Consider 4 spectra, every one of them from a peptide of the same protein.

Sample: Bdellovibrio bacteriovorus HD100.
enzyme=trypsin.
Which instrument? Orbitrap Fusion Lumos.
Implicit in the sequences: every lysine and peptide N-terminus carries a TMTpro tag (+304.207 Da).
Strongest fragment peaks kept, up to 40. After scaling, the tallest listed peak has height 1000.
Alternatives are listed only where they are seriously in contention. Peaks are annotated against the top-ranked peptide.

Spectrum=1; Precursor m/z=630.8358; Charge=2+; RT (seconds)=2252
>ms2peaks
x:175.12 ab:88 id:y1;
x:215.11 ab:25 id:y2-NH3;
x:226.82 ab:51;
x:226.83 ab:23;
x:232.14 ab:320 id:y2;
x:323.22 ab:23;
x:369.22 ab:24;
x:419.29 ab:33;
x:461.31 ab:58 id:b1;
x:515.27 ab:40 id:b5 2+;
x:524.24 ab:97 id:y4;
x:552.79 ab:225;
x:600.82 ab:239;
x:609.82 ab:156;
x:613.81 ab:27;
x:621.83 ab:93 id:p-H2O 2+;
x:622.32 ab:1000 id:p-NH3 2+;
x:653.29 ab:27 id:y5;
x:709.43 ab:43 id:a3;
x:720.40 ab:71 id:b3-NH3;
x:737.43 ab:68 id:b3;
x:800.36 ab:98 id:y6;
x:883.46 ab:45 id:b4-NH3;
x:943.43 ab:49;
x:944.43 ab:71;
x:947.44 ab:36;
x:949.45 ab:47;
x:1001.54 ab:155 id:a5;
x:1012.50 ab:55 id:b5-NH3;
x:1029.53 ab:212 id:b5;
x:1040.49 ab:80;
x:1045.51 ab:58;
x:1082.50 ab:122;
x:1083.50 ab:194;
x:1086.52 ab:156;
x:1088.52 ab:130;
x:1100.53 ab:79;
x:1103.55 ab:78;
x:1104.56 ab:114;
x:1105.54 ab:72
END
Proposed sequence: RFEYEGR
Probability: 0.98

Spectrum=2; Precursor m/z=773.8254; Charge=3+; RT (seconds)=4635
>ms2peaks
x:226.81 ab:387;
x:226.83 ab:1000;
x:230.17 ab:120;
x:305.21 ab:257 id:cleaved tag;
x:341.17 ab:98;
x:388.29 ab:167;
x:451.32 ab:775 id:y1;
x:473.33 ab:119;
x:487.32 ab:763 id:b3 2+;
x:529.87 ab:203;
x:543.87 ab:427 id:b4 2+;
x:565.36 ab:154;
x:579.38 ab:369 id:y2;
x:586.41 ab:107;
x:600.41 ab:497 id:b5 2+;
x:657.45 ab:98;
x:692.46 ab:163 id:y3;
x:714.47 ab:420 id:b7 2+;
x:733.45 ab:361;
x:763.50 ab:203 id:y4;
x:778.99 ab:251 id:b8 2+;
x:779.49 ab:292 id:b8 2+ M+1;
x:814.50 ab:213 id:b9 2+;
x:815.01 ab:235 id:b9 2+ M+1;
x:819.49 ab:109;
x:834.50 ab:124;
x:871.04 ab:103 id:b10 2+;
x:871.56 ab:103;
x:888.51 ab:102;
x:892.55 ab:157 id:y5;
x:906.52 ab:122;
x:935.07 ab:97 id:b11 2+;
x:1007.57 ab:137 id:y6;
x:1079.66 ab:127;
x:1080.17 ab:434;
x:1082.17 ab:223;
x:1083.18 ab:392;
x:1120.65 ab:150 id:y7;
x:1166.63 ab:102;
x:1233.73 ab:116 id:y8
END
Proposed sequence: KVHLLLDEALQK
Probability: 0.99

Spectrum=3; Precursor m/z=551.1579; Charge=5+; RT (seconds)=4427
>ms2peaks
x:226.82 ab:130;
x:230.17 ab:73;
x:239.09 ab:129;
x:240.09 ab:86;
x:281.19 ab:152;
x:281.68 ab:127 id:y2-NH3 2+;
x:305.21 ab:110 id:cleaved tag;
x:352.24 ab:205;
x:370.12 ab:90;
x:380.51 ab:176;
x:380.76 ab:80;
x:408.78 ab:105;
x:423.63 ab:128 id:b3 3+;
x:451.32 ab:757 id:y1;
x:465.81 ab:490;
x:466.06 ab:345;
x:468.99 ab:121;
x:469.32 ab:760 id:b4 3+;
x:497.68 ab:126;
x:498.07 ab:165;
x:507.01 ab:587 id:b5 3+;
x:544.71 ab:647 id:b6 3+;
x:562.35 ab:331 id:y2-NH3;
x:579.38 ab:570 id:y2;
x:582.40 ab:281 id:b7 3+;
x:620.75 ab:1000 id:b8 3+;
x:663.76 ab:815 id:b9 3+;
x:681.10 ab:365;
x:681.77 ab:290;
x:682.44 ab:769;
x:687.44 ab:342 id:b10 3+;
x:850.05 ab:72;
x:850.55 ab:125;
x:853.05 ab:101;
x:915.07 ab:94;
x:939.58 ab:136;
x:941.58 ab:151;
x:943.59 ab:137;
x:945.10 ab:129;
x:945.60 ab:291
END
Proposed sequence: KKVHLLLDEALQK
Probability: 0.95

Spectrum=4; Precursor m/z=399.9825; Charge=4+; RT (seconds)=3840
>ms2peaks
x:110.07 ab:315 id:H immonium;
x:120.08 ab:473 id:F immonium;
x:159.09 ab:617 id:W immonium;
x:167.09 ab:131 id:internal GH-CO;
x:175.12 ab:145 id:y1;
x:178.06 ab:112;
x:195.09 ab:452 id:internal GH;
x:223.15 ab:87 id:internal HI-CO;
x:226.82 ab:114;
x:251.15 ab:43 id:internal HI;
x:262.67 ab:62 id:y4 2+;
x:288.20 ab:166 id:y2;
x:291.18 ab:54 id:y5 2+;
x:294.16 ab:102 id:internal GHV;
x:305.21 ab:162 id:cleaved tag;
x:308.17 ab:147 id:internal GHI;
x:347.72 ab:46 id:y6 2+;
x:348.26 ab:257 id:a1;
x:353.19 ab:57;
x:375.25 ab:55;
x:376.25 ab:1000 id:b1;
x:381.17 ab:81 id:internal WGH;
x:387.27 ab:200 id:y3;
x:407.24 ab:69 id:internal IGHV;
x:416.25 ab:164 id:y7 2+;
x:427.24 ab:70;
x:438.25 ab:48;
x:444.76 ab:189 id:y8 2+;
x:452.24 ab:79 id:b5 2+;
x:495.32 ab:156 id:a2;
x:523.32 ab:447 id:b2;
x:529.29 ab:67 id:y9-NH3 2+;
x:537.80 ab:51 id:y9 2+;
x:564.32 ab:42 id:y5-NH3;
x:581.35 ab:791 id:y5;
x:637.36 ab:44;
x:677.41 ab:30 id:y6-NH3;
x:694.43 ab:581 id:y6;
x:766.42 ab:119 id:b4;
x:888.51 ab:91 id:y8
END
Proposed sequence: AFWGHIGHVIR
Probability: 0.99

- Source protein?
  Acyl-coenzyme A dehydrogenase (Bd2174, Q6ML47).

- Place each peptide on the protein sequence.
  AFWGHIGHVIR (547-557), RFEYEGR (637-643), KKVHLLLDEALQK (767-779), KVHLLLDEALQK (768-779).

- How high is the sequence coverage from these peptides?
  The sequence coverage is 31 of 816 residues, equal to 4%.